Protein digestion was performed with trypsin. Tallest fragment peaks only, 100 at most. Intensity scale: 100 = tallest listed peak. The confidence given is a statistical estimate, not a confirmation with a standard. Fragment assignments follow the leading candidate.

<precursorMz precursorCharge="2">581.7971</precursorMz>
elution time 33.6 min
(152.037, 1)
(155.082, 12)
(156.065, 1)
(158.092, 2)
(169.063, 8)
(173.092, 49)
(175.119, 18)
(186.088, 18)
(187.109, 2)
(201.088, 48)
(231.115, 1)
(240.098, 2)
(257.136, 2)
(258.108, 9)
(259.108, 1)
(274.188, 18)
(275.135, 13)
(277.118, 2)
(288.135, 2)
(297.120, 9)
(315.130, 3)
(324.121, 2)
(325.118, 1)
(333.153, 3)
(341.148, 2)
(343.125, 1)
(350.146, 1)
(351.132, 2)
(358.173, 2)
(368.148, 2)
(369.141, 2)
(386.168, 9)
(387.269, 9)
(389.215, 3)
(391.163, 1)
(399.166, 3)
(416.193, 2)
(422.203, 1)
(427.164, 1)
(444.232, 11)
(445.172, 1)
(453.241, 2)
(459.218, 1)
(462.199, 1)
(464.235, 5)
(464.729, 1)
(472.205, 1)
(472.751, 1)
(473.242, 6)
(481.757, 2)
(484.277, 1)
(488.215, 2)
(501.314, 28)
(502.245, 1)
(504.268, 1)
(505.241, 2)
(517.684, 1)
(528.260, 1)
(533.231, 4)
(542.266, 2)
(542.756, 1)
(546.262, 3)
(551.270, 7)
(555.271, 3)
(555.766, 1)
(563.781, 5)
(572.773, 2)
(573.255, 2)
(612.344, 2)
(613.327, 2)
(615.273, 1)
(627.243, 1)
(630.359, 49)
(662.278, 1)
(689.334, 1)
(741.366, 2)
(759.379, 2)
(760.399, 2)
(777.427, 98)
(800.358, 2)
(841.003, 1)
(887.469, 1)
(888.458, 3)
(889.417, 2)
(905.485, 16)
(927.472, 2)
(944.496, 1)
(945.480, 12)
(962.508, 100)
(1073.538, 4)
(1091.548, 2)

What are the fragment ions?
175.12: y1
274.19: y2
387.27: y3
501.31: y4
630.36: y5
777.43: y6
389.22: y6^2
905.49: y7
453.24: y7^2
962.51: y8
481.76: y8^2
1091.55: y9
201.09: b2
258.11: b3
386.17: b4
533.23: b5
662.28: b6
158.09: y1-NH3
612.34: y5-H2O
613.33: y5-NH3
760.40: y6-NH3
887.47: y7-H2O
888.46: y7-NH3
944.50: y8-H2O
945.48: y8-NH3
472.75: y8-H2O^2
473.24: y8-NH3^2
1073.54: y9-H2O
240.10: b3-H2O
369.14: b4-NH3
173.09: a2
358.17: a4
505.24: a5
186.09: int GQ
259.11: int FE-H2O
277.12: int FE
297.12: int EGQ-H2O
315.13: int EGQ
333.15: int GQF
391.16: int FEN
462.20: int EGQF

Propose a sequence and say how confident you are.
1. AEGQFENIVR [0.99]

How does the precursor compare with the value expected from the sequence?
Calculation gives m/z 581.7962, hence an error of +1.6 ppm.